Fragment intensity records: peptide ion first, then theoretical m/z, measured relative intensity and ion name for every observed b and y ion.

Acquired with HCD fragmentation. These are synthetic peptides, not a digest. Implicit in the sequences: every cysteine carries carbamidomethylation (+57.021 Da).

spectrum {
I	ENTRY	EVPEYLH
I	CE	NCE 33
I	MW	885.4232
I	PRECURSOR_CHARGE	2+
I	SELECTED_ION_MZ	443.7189
mass  Abund  annotation
156.077  89  y1
229.118  8  b2
269.161  29  y2
329.663  100  y5^2
432.224  28  y3
561.267  39  y4
658.320  40  y5
}

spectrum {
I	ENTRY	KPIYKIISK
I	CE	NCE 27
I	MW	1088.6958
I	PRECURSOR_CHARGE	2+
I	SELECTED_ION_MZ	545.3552
mass  Abund  annotation
147.113  8  y1
226.155  15  b2
234.145  23  y2
481.308  100  y8^2
502.302  8  b4
751.471  23  y6
856.565  15  b7
864.555  23  y7
943.598  15  b8
961.608  92  y8
}

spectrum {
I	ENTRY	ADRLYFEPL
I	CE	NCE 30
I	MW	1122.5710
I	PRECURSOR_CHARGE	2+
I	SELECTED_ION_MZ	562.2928
mass  Abund  annotation
132.102  4  y1
229.155  100  y2
343.172  2  b3
383.698  1  b6^2
448.219  1  b7^2
456.257  2  b4
496.745  2  b8^2
619.320  8  b5
766.388  14  b6
895.431  77  b7
}

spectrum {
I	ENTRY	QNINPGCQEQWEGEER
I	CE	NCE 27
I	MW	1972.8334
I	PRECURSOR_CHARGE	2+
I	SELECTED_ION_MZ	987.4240
mass  Abund  annotation
175.119  4  y1
243.109  24  b2
304.162  7  y2
356.193  19  b3
433.204  2  y3
470.236  17  b4
490.226  18  y4
619.268  11  y5
624.310  1  b6
752.810  84  y12^2
784.341  1  b7
805.348  14  y6
809.831  19  y13^2
866.373  1  y14^2
923.395  1  y15^2
933.406  10  y7
1062.449  9  y8
1190.507  9  y9
1350.538  8  y10
1407.559  12  y11
1484.622  2  b12
1504.612  100  y12
1618.655  28  y13
1731.739  5  y14
}

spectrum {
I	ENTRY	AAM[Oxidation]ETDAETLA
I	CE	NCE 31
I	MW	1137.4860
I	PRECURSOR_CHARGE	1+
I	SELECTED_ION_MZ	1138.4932
mass  Abund  annotation
143.081  8  b2
290.117  67  b3
419.159  87  b4
520.207  57  b5
635.234  94  b6
706.271  100  b7
835.314  44  b8
936.362  28  b9
}

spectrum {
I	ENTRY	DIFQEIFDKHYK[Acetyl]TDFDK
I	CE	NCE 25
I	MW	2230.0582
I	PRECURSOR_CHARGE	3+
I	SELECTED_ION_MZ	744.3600
mass  Abund  annotation
147.113  7  y1
229.118  28  b2
262.140  2  y2
376.187  7  b3
409.208  14  y3
479.729  2  y7^2
504.245  5  b4
524.235  1  y4
548.259  7  y8^2
612.306  26  y9^2
625.283  2  y5
633.288  11  b5
637.314  5  b10^2
669.820  9  y10^2
718.846  2  b11^2
743.354  25  y11^2
746.372  2  b6
795.388  6  y6
799.896  38  y12^2
864.417  71  y13^2
911.936  22  b14^2
928.447  59  y14^2
958.452  7  y7
985.470  2  b15^2
1001.981  100  y15^2
1008.467  2  b8
1042.984  22  b16^2
1095.510  6  y8
}

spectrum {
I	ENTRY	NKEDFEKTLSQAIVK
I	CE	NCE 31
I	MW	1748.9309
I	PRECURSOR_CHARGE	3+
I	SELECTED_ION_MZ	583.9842
mass  Abund  annotation
147.113  19  y1
246.181  19  y2
359.265  6  y3
379.742  3  y7^2
430.302  9  y4
446.214  8  b7^2
496.738  7  b8^2
553.280  7  b9^2
558.361  13  y5
634.283  4  b5
645.393  100  y6
696.344  6  b12^2
754.404  3  y13^2
758.477  48  y7
818.451  5  y14^2
859.525  38  y8
891.421  16  b7
992.468  9  b8
}